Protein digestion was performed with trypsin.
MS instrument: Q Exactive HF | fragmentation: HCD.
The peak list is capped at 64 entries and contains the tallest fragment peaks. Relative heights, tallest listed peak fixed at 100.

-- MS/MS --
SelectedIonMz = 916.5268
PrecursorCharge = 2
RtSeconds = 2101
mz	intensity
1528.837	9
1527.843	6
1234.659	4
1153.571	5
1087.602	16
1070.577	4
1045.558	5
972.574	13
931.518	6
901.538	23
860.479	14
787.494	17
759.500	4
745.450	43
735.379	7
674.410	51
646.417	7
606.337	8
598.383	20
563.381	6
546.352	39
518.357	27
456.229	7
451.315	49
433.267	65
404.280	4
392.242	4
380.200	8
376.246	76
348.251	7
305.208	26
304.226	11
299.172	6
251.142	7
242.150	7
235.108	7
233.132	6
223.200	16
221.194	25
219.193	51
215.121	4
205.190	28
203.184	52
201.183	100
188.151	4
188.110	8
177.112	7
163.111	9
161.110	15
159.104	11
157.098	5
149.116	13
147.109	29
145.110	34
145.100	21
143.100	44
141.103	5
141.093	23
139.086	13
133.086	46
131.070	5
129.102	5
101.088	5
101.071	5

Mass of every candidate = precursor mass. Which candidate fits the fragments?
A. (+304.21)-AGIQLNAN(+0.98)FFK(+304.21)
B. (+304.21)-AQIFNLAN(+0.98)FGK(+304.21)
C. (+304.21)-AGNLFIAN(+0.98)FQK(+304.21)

It is A, (+304.21)-AGIQLNAN(+0.98)FFK(+304.21).

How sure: secure, 99%
Marked peaks: 451.315: y1, 598.383: y2, 745.450: y3, 860.479: y4, 931.518: y5, 1045.558: y6, 376.246: b1, 433.267: b2, 546.352: b3, 674.410: b4, 787.494: b5, 901.538: b6, 972.574: b7, 1087.602: b8, 1234.659: b9, 1070.577: b8-NH3, 348.251: a1, 518.357: a3, 646.417: a4, 759.500: a5, 299.172: internal GIQ, 101.071: Q immonium, 305.208: cleaved tag